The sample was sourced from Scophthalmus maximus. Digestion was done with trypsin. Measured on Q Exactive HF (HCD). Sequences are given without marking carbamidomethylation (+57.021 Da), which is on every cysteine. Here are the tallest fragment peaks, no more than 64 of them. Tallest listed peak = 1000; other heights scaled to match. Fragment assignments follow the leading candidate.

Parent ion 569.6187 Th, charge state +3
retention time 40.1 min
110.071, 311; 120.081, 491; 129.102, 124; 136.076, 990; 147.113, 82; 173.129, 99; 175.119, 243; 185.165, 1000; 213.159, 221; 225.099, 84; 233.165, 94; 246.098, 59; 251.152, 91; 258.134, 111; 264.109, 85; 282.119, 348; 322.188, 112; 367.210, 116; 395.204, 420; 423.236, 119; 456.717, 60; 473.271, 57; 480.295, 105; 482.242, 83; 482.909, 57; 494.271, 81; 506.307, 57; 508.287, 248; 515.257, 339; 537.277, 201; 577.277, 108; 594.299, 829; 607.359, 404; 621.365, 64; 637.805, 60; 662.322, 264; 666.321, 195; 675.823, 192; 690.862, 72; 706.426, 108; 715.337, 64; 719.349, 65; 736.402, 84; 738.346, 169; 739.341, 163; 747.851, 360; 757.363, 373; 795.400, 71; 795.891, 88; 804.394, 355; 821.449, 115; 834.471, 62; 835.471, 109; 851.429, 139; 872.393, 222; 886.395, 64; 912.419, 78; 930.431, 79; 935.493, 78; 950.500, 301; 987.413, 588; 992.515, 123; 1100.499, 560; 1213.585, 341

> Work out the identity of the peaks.
175.119 (y1 +R) | 322.188 (y2 +F) | 423.236 (y3 +T) | 537.277 (y4 +N) | 594.299 (y5 +G) | 757.363 (y6 +Y) | 872.393 (y7 +D) | 987.413 (y8 +D) | 1100.499 (y9 +I) | 1213.585 (y10 +L) | 675.823 (y11^2+ +H) | 719.349 (y12^2+ +S) | 747.851 (y13^2+ +G) | 804.394 (y14^2+ +L) | 213.159 (b2 +VL) | 494.271 (b5 +GSH) | 607.359 (b6 +L) | 835.471 (b8 +ID) | 950.500 (b9 +D) | 577.277 (y5-17) | 185.165 (a2) | 225.099 (int(SH)) | 251.152 (int(HL)) | 264.109 (int(GSH-18)) | 282.119 (int(GSH)) | 395.204 (int(LGSH)) | 110.071 (H immonium) | 120.081 (F immonium) | 136.076 (Y immonium)

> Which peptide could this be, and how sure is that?
1. VLGSHLIDDYGNTFR (confidence 99%)

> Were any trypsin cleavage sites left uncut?
No.